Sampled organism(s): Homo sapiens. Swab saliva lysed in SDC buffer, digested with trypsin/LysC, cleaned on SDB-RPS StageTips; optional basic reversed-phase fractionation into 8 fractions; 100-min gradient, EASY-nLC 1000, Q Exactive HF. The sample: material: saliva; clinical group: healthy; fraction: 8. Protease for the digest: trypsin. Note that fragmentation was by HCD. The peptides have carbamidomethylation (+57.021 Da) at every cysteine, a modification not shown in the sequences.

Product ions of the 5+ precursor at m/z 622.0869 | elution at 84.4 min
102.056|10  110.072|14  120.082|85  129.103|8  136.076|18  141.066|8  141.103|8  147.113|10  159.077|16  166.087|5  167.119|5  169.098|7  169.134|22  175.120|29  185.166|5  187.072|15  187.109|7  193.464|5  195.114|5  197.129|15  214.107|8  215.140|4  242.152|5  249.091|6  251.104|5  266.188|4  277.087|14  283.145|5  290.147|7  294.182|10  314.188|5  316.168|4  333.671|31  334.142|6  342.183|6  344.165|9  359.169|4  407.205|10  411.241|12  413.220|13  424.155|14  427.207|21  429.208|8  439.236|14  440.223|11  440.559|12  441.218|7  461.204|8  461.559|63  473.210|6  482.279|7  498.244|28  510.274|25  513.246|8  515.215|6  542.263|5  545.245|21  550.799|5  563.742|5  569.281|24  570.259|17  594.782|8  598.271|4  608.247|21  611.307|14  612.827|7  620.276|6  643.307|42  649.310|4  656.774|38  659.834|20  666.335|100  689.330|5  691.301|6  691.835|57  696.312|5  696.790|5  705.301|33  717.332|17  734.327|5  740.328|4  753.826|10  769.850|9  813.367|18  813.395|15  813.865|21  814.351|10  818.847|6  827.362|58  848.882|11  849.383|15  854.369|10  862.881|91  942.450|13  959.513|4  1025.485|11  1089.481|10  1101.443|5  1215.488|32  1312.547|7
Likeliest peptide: GEFYSENHHNPPPFAPPVM[Oxidation]EFPAAHDR [very high]
Share of listed intensity explained: 81% | Bonds covered: 20 of 26 | Source protein: Bactericidal permeability-increasing protein (BPI, P17213) | Order not fixed by the main ion series: G1-E2, Y4-H9
Ions assigned:
mz,ion
175.120,y1+
290.147,y2+
427.207,y3+
214.107,y3++
498.244,y4+
569.281,y5+
666.335,y6+
333.671,y6++
407.205,y7++
942.450,y8+
1089.481,y9+
545.245,y9++
594.782,y10++
643.307,y11++
429.208,y11+++
691.835,y12++
461.559,y12+++
187.072,b2+
334.142,b3+
1101.443,b9+
1215.488,b10+
608.247,b10++
1312.547,b11+
656.774,b11++
705.301,b12++
753.826,b13++
827.362,b14++
862.881,b15++
649.310,y6-NH3+
1025.485,y9-CH4SO+
513.246,y9-CH4SO++
611.307,y11-CH4SO++
659.834,y12-CH4SO++
696.790,b12-NH3++
818.847,b14-NH3++
854.369,b15-NH3++
159.077,a2+
141.103,int. AP-CO
167.119,int. PP-CO
169.098,int. AP
169.134,int. PV-CO
195.114,int. PP
197.129,int. PV
249.091,int. M[Oxidation]E-CO
251.104,int. YS
277.087,int. M[Oxidation]E
294.182,int. PPV
316.168,int. PFA
342.183,int. PPF
344.165,int. PVM[Oxidation]
413.220,int. PPFA
424.155,int. M[Oxidation]EF
439.236,int. PPPF
441.218,int. PPVM[Oxidation]
473.210,int. PVM[Oxidation]E
510.274,int. PPPFA
570.259,int. PPVM[Oxidation]E
620.276,int. PVM[Oxidation]EF
717.332,int. PPVM[Oxidation]EF
102.056,Imm-E
110.072,Imm-H
120.082,Imm-F
136.076,Imm-Y